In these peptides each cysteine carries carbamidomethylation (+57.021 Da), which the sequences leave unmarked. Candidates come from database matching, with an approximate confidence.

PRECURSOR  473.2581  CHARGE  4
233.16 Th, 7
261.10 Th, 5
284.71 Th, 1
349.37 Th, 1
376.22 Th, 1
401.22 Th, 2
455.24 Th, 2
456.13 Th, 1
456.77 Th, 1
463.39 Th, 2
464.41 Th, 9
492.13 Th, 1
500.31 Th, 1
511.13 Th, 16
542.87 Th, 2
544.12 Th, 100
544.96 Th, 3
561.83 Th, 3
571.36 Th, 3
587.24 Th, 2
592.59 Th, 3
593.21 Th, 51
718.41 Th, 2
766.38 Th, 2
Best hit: IFVGGIK(+4)EDTEEHHLR(+6), low; LFVGGIK(+4)EDTEEHHLR(+6), low
The sequence fits with Ile and with Leu.
Observed mass: 1889.003 Da
What each peak is, taking the likeliest candidate: 233.16 a2, 261.10 b2, 464.41 y7^2, 511.13 y13^3, 544.12 y14^3, 593.21 y15^3, 766.38 y13^2

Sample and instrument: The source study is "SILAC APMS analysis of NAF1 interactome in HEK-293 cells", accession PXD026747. Species sampled: Homo sapiens. The sample: strain: Flp-In T-REx 293; material: cells; time: 3 h induction. Proteolytic enzyme: trypsin. The measurements were made on LTQ Orbitrap Elite. Fragment masses are of low resolution, good to about 0.5 m/z.